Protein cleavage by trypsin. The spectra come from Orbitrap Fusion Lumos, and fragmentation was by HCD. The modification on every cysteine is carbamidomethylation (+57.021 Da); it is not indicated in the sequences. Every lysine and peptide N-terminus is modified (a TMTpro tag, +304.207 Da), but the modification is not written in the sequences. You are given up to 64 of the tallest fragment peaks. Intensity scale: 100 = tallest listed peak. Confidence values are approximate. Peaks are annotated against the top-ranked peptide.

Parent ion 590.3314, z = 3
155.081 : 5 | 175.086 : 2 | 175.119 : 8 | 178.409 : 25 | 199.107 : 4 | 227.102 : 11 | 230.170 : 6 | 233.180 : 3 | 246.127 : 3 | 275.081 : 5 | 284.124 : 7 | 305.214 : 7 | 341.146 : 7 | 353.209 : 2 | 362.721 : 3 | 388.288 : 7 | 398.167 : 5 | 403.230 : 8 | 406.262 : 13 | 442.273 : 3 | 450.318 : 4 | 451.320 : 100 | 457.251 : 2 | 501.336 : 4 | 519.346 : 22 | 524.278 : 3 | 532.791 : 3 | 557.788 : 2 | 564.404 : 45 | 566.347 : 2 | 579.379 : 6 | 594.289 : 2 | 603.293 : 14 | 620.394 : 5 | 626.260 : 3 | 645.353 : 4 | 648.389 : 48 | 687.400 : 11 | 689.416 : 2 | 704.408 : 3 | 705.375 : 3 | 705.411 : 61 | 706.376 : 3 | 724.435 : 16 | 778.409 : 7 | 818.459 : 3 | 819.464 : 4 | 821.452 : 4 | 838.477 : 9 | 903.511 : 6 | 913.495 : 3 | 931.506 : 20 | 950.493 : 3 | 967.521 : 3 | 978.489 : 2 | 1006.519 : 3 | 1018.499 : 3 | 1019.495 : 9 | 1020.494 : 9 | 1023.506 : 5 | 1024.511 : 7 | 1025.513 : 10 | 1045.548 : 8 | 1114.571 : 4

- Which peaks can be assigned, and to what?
  451.320,y1
564.404,y2
724.435,y3
362.721,y3^2
838.477,y4
967.521,y5
532.791,y6^2
406.262,b1
519.346,b2
648.389,b3
705.411,b4
931.506,b6
1045.548,b7
821.452,y4-NH3
950.493,y5-NH3
524.278,y6-NH3^2
501.336,b2-H2O
687.400,b4-H2O
913.495,b6-H2O
620.394,a3
903.511,a6
155.081,int(GP)
199.107,int(PE-CO)
227.102,int(PE)
275.081,int(NC)
284.124,int(EGP)
341.146,int(PEN)
398.167,int(GPEN)
305.214,whole tag

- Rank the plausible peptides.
  TLEGPENCLK
P(correct): 99%

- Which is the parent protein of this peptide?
  Lipopolysaccharide-responsive and beige-like anchor protein (LRBA, P50851), residues 2733 to 2742.